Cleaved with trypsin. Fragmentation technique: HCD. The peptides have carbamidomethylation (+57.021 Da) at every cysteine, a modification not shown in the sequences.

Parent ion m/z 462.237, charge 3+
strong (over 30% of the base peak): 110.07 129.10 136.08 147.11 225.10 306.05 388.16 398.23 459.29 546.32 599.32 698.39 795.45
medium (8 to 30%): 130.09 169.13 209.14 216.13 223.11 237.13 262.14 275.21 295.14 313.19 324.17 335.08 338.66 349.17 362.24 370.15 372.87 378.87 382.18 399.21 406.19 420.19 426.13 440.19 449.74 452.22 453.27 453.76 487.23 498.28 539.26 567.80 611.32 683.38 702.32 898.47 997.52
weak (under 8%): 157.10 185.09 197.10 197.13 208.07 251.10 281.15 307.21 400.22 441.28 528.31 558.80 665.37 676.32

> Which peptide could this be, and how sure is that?
YSHVSQHSPSKK
Posterior probability: 0.99

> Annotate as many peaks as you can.
136.08 = immonium Y, 129.10 = y1-H2O+, 459.29 = y4+, 110.07 = immonium H, 546.32 = y5+, 147.11 = y1+, 388.16 = b3+, 223.11 = a2+, 313.19 = internal-PSK, 130.09 = y1-NH3+, 324.17 = internal-SHV, 370.15 = b3-H2O+, 275.21 = y2+, 362.24 = y3+, 898.47 = y8+, 440.19 = internal-SQHS, 683.38 = y6+, 702.32 = b6+, 420.19 = b7++, 449.74 = y8++, 487.23 = b4+, 567.80 = y10++, 378.87 = y10+++, 452.22 = internal-HVSQ, 611.32 = y11++, 251.10 = b2+, 400.22 = internal-SPSK, 528.31 = y5-H2O+, 558.80 = y10-H2O++, 441.28 = y4-H2O+, 665.37 = y6-H2O+